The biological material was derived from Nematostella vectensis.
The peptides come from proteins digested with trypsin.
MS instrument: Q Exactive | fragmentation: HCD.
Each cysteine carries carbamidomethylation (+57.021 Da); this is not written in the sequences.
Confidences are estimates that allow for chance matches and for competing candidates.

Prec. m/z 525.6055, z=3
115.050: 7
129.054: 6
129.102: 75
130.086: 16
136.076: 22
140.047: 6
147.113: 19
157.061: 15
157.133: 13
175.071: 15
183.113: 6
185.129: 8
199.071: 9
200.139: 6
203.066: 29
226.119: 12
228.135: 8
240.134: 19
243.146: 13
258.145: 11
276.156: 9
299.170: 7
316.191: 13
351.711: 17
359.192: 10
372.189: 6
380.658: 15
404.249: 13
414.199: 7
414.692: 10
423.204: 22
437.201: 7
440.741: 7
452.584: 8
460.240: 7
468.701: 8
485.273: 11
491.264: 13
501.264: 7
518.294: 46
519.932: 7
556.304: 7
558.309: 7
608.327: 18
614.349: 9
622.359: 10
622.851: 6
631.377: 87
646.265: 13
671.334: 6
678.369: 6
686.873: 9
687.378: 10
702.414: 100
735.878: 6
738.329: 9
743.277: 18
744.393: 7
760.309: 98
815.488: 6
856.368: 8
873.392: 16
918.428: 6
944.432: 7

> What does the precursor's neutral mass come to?
1573.795 Da; that is (m/z − 1.00728) times 3.

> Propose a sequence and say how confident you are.
SDEKGENIALNKEK
Confidence in the match: confident

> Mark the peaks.
ion	m/z
y1-H2O	129.102
y1-NH3	130.086
y1	147.113
internal IA-CO	157.133
a2	175.071
internal IA	185.129
internal NI-CO	200.139
b2	203.066
internal NI	228.135
internal NK	243.146
y2-H2O	258.145
y2	276.156
internal NIA	299.170
y5^2	316.191
y6^2	351.711
internal NKE	372.189
b7^2	380.658
y3	404.249
internal GENI	414.199
b8^2	437.201
internal LNKE	485.273
y4-NH3	501.264
y4	518.294
precursor-NH3^3	519.932
y10^2	558.309
y5-NH3	614.349
y11^2	622.359
y5	631.377
b6	646.265
y12-NH3^2	678.369
y12^2	686.873
y12^2 M+1	687.378
y6	702.414
y13-NH3^2	735.878
b7-NH3	743.277
y13^2	744.393
b7	760.309
y7	815.488
b8-NH3	856.368
b8	873.392
b9	944.432

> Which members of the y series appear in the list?
y1, y2, y3, y4, y5, y6, y7, y10, y11, y12 and y13.

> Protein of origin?
Uncharacterized protein (NEMVEDRAFT_v1g241950, A7S0B2), residues 121 to 134.